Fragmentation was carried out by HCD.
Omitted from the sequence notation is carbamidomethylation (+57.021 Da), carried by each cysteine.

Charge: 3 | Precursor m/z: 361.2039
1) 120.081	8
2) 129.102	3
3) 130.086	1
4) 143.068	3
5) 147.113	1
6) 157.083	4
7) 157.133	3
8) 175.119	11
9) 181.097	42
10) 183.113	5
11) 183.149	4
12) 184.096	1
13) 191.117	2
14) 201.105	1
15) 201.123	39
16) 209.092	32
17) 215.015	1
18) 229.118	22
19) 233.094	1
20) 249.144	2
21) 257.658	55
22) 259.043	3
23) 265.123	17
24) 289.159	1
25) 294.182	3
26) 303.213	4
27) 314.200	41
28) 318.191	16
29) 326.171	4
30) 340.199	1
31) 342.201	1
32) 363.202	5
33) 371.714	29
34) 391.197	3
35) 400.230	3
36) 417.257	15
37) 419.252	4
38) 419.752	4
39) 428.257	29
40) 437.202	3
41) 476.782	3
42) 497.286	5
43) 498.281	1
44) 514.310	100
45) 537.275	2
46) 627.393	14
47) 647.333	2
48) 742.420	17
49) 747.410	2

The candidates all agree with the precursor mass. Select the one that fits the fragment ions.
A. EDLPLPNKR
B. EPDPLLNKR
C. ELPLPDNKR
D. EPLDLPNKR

Best fit: D

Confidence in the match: high
Marked peaks: 175.119 y1, 303.213 y2, 417.257 y3, 514.310 y4, 257.658 y4++, 627.393 y5, 314.200 y5++, 742.420 y6, 371.714 y6++, 428.257 y7++, 476.782 y8++, 318.191 y8+++, 400.230 y3-NH3, 497.286 y4-NH3, 249.144 y4-NH3++, 363.202 y6-NH3++, 419.252 y7-H2O++, 209.092 b2-H2O, 437.202 b4-H2O, 201.123 internal LD-CO, 229.118 internal LD, 326.171 internal PLD, 340.199 internal PNK, 342.201 internal LDL, 419.752 y7-H2O++ iso1